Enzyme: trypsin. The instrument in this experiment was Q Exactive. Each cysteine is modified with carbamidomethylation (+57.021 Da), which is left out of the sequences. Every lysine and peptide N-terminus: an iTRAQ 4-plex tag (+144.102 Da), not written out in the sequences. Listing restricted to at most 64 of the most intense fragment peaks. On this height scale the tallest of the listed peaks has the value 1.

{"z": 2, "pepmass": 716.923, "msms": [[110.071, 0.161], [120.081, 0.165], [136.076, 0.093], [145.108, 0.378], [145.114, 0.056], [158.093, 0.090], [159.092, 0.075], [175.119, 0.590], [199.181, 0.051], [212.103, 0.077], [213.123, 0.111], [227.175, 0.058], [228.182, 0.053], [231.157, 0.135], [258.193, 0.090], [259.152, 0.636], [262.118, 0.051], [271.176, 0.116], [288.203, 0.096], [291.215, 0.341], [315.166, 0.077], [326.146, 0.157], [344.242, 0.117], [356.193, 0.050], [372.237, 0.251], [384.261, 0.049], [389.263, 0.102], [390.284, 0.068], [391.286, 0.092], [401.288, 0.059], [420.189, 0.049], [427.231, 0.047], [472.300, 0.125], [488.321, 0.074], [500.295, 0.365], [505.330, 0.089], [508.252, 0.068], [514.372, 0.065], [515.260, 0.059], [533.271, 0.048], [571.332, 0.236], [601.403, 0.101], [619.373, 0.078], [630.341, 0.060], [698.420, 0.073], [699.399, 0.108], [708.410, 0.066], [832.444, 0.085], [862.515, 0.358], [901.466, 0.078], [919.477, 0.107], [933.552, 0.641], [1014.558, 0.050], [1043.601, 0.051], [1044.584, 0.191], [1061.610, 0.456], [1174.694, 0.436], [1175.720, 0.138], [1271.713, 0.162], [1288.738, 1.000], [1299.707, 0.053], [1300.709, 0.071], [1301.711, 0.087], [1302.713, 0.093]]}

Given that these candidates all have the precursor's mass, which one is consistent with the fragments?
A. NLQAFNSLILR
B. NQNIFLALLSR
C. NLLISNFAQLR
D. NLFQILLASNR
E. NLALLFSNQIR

Option: A; peptide: NLQAFNSLILR. Matched b and y fragment ions: 15 for A, 4 for B, 6 for C, 5 for D and 6 for E.

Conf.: almost certain
Matched peaks: immonium F at 120.081 | cleaved tag at 145.108 | y1-NH3 at 158.093 | y1 at 175.119 | internal-LI-CO at 199.181 | internal-LI at 227.175 | a1 at 231.157 | b1 at 259.152 | internal-FN at 262.118 | y2-NH3 at 271.176 | y2 at 288.203 | internal-NSL at 315.166 | a2 at 344.242 | b2 at 372.237 | y3-NH3 at 384.261 | y3 at 401.288 | internal-AFNS at 420.189 | a3 at 472.300 | b3 at 500.295 | y4 at 514.372 | b4 at 571.332 | y5 at 601.403 | y6-NH3 at 698.420 | precursor-NH3++ at 708.410 | b6 at 832.444 | y7 at 862.515 | b7-H2O at 901.466 | b7 at 919.477 | y8 at 933.552 | b8-H2O at 1014.558 | y9-H2O at 1043.601 | y9-NH3 at 1044.584 | y9 at 1061.610 | y10 at 1174.694